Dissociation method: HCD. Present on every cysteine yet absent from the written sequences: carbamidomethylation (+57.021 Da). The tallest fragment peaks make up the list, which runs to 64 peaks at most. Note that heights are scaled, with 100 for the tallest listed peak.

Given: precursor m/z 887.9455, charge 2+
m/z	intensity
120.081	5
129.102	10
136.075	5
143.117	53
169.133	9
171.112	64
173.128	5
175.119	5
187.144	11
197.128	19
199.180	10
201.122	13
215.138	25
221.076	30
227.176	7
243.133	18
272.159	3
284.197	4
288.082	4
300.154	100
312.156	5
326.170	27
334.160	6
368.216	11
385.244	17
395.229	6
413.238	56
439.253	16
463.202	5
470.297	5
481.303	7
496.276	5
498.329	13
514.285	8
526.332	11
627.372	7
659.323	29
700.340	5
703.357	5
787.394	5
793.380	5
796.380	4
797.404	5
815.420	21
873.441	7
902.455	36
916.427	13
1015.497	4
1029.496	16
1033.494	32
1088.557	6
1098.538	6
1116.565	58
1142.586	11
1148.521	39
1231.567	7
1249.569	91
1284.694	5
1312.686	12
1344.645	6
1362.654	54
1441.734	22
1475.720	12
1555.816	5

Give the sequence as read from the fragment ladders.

The precursor appears at m/z 887.9455 with charge 2+; its neutral mass is 1773.876 Da.

Take water plus a proton (19.018) as the start and read the y series from the C-terminus:
y2 221.076: +202.058 = a gap that fits A + M, or D + S (order open)
y3 334.160: +113.084 = L/I
y4 463.202: +129.042 = E
y6 659.323: +196.121 = a gap that fits P + V (order open)
y7 815.420: +156.097 = R
y8 902.455: +87.035 = S
y9 1033.494: +131.039 = M
y10 1148.521: +115.027 = D
y11 1249.569: +101.048 = T
y12 1362.654: +113.085 = L/I
Gap from the last y ion to MH+: 412.23 = a stretch that the mass alone does not identify

Reading from the N-terminal end, the b series starts at a proton (1.007):
b2 171.112: +170.105 = a gap that fits A + V, or G + L/I (order open)
b3 300.154: +129.042 = E
b4 413.238: +113.084 = L/I
b6 627.372: +214.134 = a gap that fits L/I + T (order open)
b8 873.441: +246.069 = a gap that fits D + M (order open)
b10 1116.565: +243.124 = a gap that fits D + K, or R + S (order open)
b12 1312.686: +196.121 = a gap that fits P + V (order open)
b13 1441.734: +129.048 = E
Between the last b ion and the whole peptide (MH+ - H2O): 315.14 = a gap that fits E + W (order open)

The steps fix <gap 170.105>ELLTDMSR<gap 196.121>EL<gap 202.058>, where a mass stands for residues that they leave open. Each L may be isoleucine.

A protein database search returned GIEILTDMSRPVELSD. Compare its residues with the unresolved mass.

170.105: GI, 170.106 by calculation
196.121: PV, 196.121 by calculation
202.058: SD, 202.059 by calculation
The whole peptide comes to 1773.882 Da, against 1773.876 measured.

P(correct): 99%
Matched peaks:
mz,ion
300.154,b3+
1249.569,y11+
171.112,b2+
1116.565,b10+
413.238,b4+
1362.654,y12+
143.117,a2+
1148.521,y10+
902.455,y8+
1033.494,y9+
221.076,y2+
659.323,y6+
326.170,int. PVE
215.138,int. LT
1441.734,b13+
815.420,y7+
197.128,int. PV
243.133,int. IE
385.244,a4+
439.253,int. PVEL
201.122,int. LS
1312.686,b12+
187.144,int. LT-CO
199.180,int. IL-CO
169.133,int. PV-CO
873.441,b8+
1231.567,y11-H2O+
227.176,int. IL
627.372,b6+
1344.645,y12-H2O+
334.160,y3+
395.229,b4-H2O+
1284.694,a12+
173.128,int. LS-CO
463.202,y4+
272.159,a3+